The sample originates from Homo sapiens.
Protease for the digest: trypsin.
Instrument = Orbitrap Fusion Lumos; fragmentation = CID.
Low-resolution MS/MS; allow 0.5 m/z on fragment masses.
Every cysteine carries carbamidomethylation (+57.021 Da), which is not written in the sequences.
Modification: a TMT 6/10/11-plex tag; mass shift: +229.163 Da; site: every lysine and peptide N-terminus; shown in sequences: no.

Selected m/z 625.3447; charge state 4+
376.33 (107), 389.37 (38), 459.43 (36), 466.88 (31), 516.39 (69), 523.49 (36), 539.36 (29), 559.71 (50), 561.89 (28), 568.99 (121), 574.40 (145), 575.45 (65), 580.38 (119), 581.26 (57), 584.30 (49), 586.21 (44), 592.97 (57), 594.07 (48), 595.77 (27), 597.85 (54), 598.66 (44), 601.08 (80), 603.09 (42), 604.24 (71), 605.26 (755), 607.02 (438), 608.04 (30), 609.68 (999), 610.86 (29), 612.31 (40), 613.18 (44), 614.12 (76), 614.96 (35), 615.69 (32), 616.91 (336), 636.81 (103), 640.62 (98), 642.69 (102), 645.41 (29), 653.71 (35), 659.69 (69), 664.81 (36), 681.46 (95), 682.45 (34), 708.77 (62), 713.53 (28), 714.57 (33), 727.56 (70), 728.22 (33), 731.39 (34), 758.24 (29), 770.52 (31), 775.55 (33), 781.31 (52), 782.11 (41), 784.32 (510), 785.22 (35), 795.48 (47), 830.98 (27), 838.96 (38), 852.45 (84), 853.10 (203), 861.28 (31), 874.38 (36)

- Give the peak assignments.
  784.32 is b12++, 607.02 is b14+++, 574.40 is b3, 568.99 is b13+++, 580.38 is y3, 376.33 is y1, 642.69 is y15+++, 640.62 is b15+++, 681.46 is y4, 852.45 is b13++, 575.45 is b3 isotope, 581.26 is y3 isotope, 795.48 is y5, 459.43 is b2, 682.45 is y4 isotope, 645.41 is b4

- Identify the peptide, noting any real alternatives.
  1. TQDALQQRPSVLHNTGM[Oxidation]K (0.99)